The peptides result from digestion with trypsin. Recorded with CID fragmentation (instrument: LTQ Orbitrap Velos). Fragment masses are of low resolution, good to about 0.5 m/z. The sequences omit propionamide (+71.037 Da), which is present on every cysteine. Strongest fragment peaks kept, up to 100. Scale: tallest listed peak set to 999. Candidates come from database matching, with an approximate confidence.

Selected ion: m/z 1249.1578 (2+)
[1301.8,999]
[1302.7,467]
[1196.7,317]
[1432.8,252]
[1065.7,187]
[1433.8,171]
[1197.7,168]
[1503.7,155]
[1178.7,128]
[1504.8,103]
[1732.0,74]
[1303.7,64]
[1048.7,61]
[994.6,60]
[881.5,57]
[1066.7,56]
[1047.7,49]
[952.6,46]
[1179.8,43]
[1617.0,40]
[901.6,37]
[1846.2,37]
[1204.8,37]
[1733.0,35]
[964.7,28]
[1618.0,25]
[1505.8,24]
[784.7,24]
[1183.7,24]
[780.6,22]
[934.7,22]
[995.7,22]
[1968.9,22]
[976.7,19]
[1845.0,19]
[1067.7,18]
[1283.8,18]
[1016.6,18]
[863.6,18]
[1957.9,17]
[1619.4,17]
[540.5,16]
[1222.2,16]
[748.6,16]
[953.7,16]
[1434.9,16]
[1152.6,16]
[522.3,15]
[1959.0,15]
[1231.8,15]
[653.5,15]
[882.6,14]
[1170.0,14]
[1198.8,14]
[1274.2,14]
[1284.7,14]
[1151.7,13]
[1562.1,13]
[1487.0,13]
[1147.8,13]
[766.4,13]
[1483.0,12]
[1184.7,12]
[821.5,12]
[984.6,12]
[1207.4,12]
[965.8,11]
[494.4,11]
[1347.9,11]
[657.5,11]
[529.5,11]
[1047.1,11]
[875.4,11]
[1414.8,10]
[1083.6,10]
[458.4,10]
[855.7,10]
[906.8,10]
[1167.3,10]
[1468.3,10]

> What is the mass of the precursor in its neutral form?
Taking the proton mass 1.00728 off the m/z and then multiplying by 2 gives 2496.301 Da.

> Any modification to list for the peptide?
Negative.

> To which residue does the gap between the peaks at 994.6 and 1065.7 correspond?
Taking the difference yields 71.1, in agreement with alanine (A), residue mass 71.0.

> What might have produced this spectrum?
{"TPDLIILDIAMPGMDGSEVAGILR": "very strong"}

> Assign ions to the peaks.
y5 at 529.5, b8 at 881.5, b8 M+1 at 882.6, y9 at 901.6, b9 at 994.6, b9 M+1 at 995.7, b10-H2O at 1047.7, b10-NH3 at 1048.7, b10 at 1065.7, b10 M+1 at 1066.7, b11-H2O at 1178.7, b11-H2O M+1 at 1179.8, b11 at 1196.7, b11 M+1 at 1197.7, y12 at 1204.8, y13 at 1301.8, y13 M+1 at 1302.7, y14 at 1432.8, y14 M+1 at 1433.8, y15 at 1503.7, y15 M+1 at 1504.8, y16 at 1617.0, y16 M+1 at 1618.0, y17 at 1732.0, y17 M+1 at 1733.0, b19 at 1968.9

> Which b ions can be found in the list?
b8, b9, b10, b11 and b19.

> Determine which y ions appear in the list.
y5, y9, y12, y13, y14, y15, y16 and y17.

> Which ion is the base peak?
What appears at m/z 1301.8 is y13, namely the last 13 residues (PGMDGSEVAGILR), charge 1+.